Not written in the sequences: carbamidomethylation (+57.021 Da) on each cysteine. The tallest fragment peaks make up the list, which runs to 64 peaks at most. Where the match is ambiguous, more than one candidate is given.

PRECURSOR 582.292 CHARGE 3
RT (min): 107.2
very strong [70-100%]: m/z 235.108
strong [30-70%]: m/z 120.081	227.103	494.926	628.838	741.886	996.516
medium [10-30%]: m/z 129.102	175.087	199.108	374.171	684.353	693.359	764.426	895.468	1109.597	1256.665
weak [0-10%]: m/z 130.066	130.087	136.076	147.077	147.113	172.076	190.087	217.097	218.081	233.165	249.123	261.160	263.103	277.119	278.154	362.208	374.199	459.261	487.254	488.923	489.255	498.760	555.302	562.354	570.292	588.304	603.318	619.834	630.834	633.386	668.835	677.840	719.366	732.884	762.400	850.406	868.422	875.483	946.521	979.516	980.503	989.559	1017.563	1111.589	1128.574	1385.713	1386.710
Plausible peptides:
- DFPEFLTMMARKMK (99%)
Formula: C78H125N19O20S3 | Bond coverage: 11 of 13 | Order not fixed by the main ion series: D1-F2, R11-K12
Fragment matches: Imm-F (120.08); y1-H2O (129.10); y1-NH3 (130.09); y1 (147.11); int PE-CO (199.11); int PE (227.10); int FL-CO (233.17); a2 (235.11); int EF-CO (249.12); int FL (261.16); b2 (263.10); int EF (277.12); y2 (278.15); int FLT (362.21); int FPE (374.17); y6-NH3++ (374.20); int PEFL (487.25); y12+++ (494.93); y8++ (498.76); y9++ (555.30); y4 (562.35); int PEFLT (588.30); y10-H2O++ (619.83); y10++ (628.84); y5 (633.39); y11-H2O++ (684.35); y11++ (693.36); y12-H2O++ (732.88); y12++ (741.89); y6 (764.43); b7 (850.41); y7 (895.47); y8 (996.52); y9 (1109.60); y10 (1256.67); y11 (1385.71); y11 M+1 (1386.71)

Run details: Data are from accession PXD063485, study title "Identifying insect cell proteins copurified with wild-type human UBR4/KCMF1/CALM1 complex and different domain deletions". The sample comes from Trichoplusia ni. Recorded for this sample: strain: High Five cells; material: purified recombinant human UBR4/KCMF1/CALM1 complex with copurified insect proteins; extract: HisTrap affinity and size-exclusion purification. Digestion protease: Asp-N. Instrument: Orbitrap Exploris 480, HCD.